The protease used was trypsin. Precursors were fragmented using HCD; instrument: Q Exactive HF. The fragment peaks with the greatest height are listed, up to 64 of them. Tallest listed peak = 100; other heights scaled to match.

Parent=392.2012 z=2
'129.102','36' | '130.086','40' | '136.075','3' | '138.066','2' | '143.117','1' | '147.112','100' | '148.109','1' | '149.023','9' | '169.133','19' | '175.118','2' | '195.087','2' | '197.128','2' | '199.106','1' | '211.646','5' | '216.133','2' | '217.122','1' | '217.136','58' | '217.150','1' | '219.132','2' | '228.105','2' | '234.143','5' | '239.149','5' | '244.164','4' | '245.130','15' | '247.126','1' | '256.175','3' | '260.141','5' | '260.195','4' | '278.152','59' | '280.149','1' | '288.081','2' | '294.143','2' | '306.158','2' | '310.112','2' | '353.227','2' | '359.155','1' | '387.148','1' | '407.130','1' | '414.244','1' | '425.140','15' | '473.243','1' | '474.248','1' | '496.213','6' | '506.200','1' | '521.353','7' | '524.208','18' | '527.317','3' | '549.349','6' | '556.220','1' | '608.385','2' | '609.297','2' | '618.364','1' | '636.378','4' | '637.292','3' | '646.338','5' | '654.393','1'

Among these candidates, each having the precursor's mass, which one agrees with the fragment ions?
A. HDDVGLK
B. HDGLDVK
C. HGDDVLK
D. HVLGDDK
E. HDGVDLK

C fits best. The number of matched b and y ions is 5 for A, 4 for B, 8 for C, 3 for D and 6 for E.

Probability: 99%
Marked peaks: y1-H2O (129.102) | y1-NH3 (130.086) | y1 (147.112) | b2 (195.087) | y2 (260.195) | GDD internal (288.081) | b3 (310.112) | GDDV internal (387.148) | b4-H2O (407.130) | b4 (425.140) | a5 (496.213) | b5-H2O (506.200) | b5 (524.208) | a6 (609.297) | b6 (637.292) | y6 (646.338)